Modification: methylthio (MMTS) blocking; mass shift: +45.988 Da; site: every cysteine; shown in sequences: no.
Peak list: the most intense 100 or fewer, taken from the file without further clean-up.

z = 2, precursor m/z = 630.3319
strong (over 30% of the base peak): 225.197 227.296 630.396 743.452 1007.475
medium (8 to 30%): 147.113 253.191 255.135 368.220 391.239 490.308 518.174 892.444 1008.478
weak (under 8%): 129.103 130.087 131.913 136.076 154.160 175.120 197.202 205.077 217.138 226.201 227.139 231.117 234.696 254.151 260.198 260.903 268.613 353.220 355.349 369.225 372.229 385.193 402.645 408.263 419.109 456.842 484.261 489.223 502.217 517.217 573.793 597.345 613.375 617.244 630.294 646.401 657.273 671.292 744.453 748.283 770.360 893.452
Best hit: [Delta:H(2)C(2)]-LLDCPGVVMLK
Assignment confidence: 85%
Modified residues: an acetaldehyde adduct on the N-terminus
Theoretical neutral mass: 1258.6488 Da
Precursor error: +0.4 ppm
Explained intensity: 66%
Precursor neutral mass: 1258.649 Da
Peak labels:
  129.103 y1-H2O
  130.087 y1-NH3
  147.113 y1
  225.197 a2
  226.201 a2 13C
  231.117 internal VM
  253.191 b2
  254.151 internal PGV
  260.198 y2
  353.220 internal PGVV
  368.220 b3
  369.225 b3 13C
  372.229 y7²⁺
  391.239 y3
  419.109 internal DCPG
  484.261 internal PGVVM
  489.223 a4
  490.308 y4
  517.217 b4
  597.345 internal PGVVML
  646.401 y6
  671.292 b6
  743.452 y7
  744.453 y7 13C
  770.360 b7
  892.444 y8
  893.452 y8 13C
  1007.475 y9
  1008.478 y9 13C

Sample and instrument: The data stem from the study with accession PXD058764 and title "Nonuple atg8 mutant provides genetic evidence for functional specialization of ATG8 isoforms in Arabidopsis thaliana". Organism: Arabidopsis thaliana. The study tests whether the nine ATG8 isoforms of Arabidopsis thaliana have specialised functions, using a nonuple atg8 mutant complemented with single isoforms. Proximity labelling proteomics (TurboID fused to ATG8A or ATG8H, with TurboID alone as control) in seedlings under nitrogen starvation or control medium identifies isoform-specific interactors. The sample: strain: Col-0; material: seedlings, 7-day-old; extract: streptavidin pull-down of biotinylated proteins, on-bead trypsin digest. For digestion, trypsin was used. Note that the data were acquired on Orbitrap Exploris 480 with HCD fragmentation.